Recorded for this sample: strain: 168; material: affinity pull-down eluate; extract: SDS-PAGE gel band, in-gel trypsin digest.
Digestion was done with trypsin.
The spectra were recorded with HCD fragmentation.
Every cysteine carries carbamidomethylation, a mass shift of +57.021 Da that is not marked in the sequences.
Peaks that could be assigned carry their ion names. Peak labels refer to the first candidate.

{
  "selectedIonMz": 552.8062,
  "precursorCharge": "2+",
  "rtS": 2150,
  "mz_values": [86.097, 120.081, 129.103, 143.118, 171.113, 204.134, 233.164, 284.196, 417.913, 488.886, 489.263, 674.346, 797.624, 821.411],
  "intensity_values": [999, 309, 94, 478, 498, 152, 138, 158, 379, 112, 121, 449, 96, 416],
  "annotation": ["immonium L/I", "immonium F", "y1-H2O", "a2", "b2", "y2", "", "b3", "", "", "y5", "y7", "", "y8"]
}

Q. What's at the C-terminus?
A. Lysine (K).

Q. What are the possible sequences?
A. GLLFGQGEVGK - very strong, 99%

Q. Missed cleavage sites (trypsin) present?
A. No missed sites.